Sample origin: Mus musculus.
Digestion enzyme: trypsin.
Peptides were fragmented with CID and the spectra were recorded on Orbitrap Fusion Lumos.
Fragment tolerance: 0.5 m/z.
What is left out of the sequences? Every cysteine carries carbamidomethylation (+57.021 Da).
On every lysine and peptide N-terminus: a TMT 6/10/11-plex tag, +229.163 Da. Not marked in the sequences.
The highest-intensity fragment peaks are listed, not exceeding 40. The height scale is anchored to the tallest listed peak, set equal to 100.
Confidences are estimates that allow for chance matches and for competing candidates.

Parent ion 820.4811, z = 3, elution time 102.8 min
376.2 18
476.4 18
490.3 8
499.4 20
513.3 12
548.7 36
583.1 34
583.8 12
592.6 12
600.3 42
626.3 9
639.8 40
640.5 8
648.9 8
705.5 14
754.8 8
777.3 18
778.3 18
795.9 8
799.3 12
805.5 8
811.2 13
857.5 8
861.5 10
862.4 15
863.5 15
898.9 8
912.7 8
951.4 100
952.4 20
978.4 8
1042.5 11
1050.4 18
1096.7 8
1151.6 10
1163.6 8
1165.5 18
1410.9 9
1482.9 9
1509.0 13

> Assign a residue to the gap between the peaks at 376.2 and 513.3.
The separation is 137.1, consistent with histidine (H) at residue mass 137.1.

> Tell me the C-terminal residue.
K (lysine).

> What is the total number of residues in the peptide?
The peptide has 19 residues.

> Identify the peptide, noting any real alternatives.
GEALPNGEVSLLVPDLIHK
Probability: 99%

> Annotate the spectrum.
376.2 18 y1
476.4 18 y6++
490.3 8 ?
499.4 20 b8++
513.3 12 y2
548.7 36 b9++
583.1 34 b10-H2O++
583.8 12 ?
592.6 12 b10++
600.3 42 b4
626.3 9 y3
639.8 40 b11-H2O++
640.5 8 ?
648.9 8 b11++
705.5 14 b12++
754.8 8 b13++
777.3 18 ?
778.3 18 ?
795.9 8 ?
799.3 12 ?
805.5 8 ?
811.2 13 b6
857.5 8 ?
861.5 10 b15++
862.4 15 ?
863.5 15 ?
898.9 8 ?
912.7 8 ?
951.4 100 y6
952.4 20 y6 isotope
978.4 8 y16-H2O++ or y16-NH3++
1042.5 11 b18++
1050.4 18 y7
1096.7 8 b9
1151.6 10 ?
1163.6 8 y8
1165.5 18 b10-H2O
1410.9 9 ?
1482.9 9 ?
1509.0 13 b13

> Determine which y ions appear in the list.
y1, y2, y3, y6, y7 and y8.

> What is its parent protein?
Predicted gene 7694 (Gm7694, J3QNH8), residues 185 to 203.

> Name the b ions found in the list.
b4, b6, b8, b9, b10, b11, b12, b13, b15 and b18.

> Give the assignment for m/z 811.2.
m/z: 811.2 | Ion: b6 | Description: the first 6 residues (GEALPN), charge 1+